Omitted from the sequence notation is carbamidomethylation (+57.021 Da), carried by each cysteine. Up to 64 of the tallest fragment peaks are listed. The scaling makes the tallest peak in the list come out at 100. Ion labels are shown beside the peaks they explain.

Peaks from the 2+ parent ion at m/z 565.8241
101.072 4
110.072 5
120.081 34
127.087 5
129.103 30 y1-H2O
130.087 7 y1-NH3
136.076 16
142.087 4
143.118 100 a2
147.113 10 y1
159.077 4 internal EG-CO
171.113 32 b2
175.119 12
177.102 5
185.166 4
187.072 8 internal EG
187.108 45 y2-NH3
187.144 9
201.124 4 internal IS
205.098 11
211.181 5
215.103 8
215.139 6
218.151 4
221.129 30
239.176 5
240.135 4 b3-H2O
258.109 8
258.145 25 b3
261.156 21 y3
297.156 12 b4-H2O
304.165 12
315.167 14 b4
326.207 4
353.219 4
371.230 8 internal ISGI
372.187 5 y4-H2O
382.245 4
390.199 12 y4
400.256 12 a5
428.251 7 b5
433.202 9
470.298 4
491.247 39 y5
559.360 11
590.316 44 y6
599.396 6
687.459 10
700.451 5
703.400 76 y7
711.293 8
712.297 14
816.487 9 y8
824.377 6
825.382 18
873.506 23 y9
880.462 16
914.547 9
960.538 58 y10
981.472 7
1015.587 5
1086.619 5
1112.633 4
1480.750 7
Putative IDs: {"GISGILVTEGGK": "99%"}
Calculated monoisotopic mass: 1129.6343 Da; Precursor mass error: -0.6 ppm; Explained intensity: 64%; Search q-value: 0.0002; From protein: Inosine-5'-monophosphate dehydrogenase (P50098); Position in protein: 134-145; Neutral mass: 1129.634 Da

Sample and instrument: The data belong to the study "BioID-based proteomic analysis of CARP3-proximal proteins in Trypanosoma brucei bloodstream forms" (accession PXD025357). This sample is of Trypanosoma brucei origin. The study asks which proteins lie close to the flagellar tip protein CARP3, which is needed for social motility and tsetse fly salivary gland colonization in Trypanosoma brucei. Conditions of this sample: material: cells; time: bloodstream form. Digest: trypsin. Mass spectrometer: Q Exactive. The peak lists were processed by MaxQuant, which moves fragments of known charge to their 1+ m/z.